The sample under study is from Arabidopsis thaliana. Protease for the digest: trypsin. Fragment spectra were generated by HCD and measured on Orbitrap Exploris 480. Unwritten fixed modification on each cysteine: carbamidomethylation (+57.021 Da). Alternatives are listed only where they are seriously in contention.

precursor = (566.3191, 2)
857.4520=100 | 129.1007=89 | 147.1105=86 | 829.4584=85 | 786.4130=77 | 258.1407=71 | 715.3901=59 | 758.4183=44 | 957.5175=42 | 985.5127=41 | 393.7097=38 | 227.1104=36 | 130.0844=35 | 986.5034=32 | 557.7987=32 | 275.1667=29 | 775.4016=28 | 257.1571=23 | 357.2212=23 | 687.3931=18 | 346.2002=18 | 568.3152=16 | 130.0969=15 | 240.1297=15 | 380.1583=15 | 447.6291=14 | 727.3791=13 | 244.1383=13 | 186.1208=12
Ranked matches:
- SRLPGGFAAQK (0.99)
Mods: none
Formula: C50H82N16O14
Calculated monoisotopic mass: 1130.6196 Da
Error: +3.5 ppm
Explained intensity: 88%
Bonds covered: 7 of 10
Precursor neutral mass: 1130.624 Da
Ion assignments: y(1)-H2O (129.1007) | y(1)-NH3 (130.0844) | y(1) (147.1105) | b(2)-NH3 (227.1104) | b(2) (244.1383) | y(2)-H2O (257.1571) | y(2)-NH3 (258.1407) | y(2) (275.1667) | y(3) (346.2002) | b(3) (357.2212) | b(8)^2 (393.7097) | parent-NH3^2 (557.7987) | b(6) (568.3152) | b(7) (715.3901) | a(8) (758.4183) | y(8) (775.4016) | b(8) (786.4130) | a(9) (829.4584) | b(9) (857.4520) | a(10) (957.5175) | b(10) (985.5127)